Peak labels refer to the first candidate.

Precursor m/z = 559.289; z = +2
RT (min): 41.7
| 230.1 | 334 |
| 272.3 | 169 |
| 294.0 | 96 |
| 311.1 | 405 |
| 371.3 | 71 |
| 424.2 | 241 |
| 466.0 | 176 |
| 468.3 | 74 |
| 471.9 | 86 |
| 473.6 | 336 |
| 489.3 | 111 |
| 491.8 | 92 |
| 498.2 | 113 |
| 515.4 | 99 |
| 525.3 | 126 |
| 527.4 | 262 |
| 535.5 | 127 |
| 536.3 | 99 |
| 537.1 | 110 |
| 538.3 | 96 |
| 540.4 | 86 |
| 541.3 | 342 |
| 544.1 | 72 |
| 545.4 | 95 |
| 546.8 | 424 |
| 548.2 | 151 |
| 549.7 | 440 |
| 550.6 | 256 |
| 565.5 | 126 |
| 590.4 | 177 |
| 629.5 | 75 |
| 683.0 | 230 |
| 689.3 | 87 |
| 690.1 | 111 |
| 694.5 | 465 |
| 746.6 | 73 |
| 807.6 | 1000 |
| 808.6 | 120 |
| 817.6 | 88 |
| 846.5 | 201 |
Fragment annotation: 272.3: y2; 371.3: y3; 468.3: y4; 565.5: y5; 694.5: y6; 807.6: y7; 311.1: b2; 424.2: b3; 846.5: b7; 525.3: a4; 808.6: y7 isotope
Possible peptides:
1) YM[Oxidation]IEPPVPR [0.99]
Molecular formula: C51H80N12O14S | Monoisotopic mass: 1116.5638 Da | Matched intensity: 38% | Backbone bonds with an ion: 6 of 8 | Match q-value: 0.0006 | Protein: Protocadherin Fat 4 (CGI_10011029, K1QB61) | Protein's organism: Magallana gigas

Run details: This sample is of Magallana gigas origin. Sample details: material: gill mitochondria. Proteolysis: trypsin. Fragmentation was done with CID. The fragment scans are low resolution (about ±0.5 m/z).